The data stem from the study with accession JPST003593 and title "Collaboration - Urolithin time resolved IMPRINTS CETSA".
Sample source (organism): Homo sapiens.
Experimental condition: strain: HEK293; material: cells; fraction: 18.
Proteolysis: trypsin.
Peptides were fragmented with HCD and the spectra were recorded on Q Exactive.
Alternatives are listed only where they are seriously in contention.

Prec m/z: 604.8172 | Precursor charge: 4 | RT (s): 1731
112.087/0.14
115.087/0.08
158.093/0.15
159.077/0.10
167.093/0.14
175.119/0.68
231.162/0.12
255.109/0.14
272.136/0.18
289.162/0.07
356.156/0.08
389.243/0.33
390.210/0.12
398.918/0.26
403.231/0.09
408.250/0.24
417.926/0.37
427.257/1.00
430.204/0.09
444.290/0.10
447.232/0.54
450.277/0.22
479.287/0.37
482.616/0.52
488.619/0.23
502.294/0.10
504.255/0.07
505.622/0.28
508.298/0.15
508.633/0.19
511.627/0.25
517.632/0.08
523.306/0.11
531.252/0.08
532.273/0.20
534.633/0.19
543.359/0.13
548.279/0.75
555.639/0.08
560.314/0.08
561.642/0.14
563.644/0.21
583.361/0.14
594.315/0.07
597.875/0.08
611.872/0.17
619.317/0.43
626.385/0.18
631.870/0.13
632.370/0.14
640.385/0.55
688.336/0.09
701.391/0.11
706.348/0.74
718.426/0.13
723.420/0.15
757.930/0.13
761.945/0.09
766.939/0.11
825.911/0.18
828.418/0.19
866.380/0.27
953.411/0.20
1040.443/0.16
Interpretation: [+304.2071]-RVLGQLH[+57.0215]GGPSSC[+57.0215]SATGTNR 70%
Measured neutral mass: 2415.240 Da
Fragment matches: 175.119 [y1]; 289.162 [y2]; 390.210 [y3]; 447.232 [y4]; 548.279 [y5]; 619.317 [y6]; 706.348 [y7]; 866.380 [y8]; 953.411 [y9]; 1040.443 [y10]; 231.162 [b1++]; 583.361 [b7++]; 389.243 [b7+++]; 611.872 [b8++]; 408.250 [b8+++]; 640.385 [b9++]; 427.257 [b9+++]; 488.619 [b11+++]; 517.632 [b12+++]; 158.093 [y1-NH3]; 272.136 [y2-NH3]; 430.204 [y4-NH3]; 531.252 [y5-NH3]; 688.336 [y7-H2O]; 543.359 [b2-NH3]; 631.870 [b9-NH3++]; 723.420 [b11-H2O++]; 766.939 [b12-H2O++]; 159.077 [SA internal]; 112.087 [Imm-R-NH3]; 632.370 [b9-NH3++ isotope]